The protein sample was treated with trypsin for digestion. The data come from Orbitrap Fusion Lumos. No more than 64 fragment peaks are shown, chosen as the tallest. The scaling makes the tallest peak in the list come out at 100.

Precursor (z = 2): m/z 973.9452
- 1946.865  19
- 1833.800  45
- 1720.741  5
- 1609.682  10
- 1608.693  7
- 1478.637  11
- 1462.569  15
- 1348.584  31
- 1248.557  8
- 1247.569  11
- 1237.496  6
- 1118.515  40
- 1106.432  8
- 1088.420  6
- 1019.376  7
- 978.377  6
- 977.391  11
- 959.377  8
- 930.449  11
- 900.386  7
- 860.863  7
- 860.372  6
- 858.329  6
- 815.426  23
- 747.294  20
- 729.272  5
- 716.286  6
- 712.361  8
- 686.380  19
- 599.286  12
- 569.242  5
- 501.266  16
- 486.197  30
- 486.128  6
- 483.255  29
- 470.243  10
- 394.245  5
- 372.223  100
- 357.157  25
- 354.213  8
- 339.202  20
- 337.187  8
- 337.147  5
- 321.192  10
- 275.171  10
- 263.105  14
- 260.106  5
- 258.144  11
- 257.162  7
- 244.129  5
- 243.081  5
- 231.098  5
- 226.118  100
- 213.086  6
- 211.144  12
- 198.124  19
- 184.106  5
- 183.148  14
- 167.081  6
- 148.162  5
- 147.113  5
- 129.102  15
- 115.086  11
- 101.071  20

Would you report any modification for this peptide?
The answer is no.

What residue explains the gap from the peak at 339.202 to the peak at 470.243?
The gap equals 131.041 and corresponds to methionine (M), which has a residue mass of 131.040.

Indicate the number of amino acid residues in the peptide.
Residue count: 17.

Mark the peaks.
imm(Q): 101.071
y1-H2O: 129.102
y1: 147.113
a2: 183.148
internal PQ-CO: 198.124
b2: 211.144
internal ET-H2O: 213.086
internal PQ: 226.118
internal ET: 231.098
y2-H2O: 257.162
y2-NH3: 258.144
internal QM: 260.106
y2: 275.171
b3-H2O: 321.192
b3: 339.202
y3-H2O: 354.213
internal PQM: 357.157
y3: 372.223
b4: 470.243
y4-H2O: 483.255
y4: 501.266
b5: 599.286
y6: 686.380
internal PQMETE: 716.286
y7: 815.426
y8: 930.449
y10: 1118.515
y14: 1608.693
y14 isotope: 1609.682
y16: 1833.800

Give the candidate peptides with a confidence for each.
LPQMETEGMDEGKEPQK (prob. 99%)

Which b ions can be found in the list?
b2, b3, b4 and b5.